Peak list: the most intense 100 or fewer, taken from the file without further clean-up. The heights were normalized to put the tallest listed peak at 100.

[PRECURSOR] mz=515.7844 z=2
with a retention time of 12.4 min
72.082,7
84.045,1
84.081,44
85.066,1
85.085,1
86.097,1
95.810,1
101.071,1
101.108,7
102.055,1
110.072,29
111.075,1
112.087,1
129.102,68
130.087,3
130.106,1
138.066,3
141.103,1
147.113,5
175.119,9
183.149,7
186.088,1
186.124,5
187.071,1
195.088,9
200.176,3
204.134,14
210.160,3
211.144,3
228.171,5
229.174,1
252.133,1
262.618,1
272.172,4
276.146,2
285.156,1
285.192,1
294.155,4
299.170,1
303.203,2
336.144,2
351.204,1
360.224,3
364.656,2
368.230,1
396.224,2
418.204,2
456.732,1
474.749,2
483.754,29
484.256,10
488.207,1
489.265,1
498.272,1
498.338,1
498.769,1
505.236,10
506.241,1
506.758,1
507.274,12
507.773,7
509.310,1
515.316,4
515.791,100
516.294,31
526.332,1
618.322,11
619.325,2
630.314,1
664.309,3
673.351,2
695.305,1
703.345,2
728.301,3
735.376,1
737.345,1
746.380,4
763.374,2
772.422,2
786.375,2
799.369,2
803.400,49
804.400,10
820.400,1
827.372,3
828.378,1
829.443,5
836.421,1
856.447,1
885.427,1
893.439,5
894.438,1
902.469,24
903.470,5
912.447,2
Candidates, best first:
1. KVGQLSGGER (confidence 99%)
Modified residues: none
Calculated mass: 1029.5567 Da
Bonds covered: 7 of 9
Order not shown by the fragments: G7-E9
Annotation: 175.12 (y1); 418.20 (y4); 505.24 (y5); 618.32 (y6); 746.38 (y7); 803.40 (y8); 902.47 (y9); 228.17 (b2); 285.19 (b3); 526.33 (b5); 856.45 (b9); 488.21 (y5-NH3); 786.38 (y8-NH3); 210.16 (b2-H2O); 211.14 (b2-NH3); 396.22 (b4-NH3); 509.31 (b5-NH3); 101.11 (a1); 200.18 (a2); 498.34 (a5); 507.27 (precursor-NH3 2+); 285.16 (internal VGQ); 299.17 (internal GQL); 72.08 (immonium V); 84.05 (immonium E-H2O); 84.08 (immonium K-NH3); 86.10 (immonium L/I); 101.07 (immonium Q); 102.06 (immonium E); 112.09 (immonium R-NH3); 85.09 (immonium K-NH3 isotope); 229.17 (b2 isotope); 506.24 (y5 isotope); 507.77 (precursor-NH3 2+ isotope); 619.33 (y6 isotope); 804.40 (y8 isotope); 903.47 (y9 isotope)
Another precursor seems to contribute: HGVTM[Oxidation]EGVGK/2 at m/z 515.75, with 147.11 (y1); 195.09 (b2); 204.13 (y2); 294.16 (b3); 303.20 (y3); 360.22 (y4); 489.27 (y5); 728.30 (b7); 737.35 (y7); 827.37 (b8); 836.42 (y8); 893.44 (y9)

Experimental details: The origin of the sample is Methylocystis hydrogenophila. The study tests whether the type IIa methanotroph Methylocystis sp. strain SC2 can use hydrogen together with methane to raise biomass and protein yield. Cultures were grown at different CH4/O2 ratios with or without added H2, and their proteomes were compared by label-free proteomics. The sample: strain: SC2; material: cells. Proteolysis was carried out with trypsin. The data come from Q Exactive.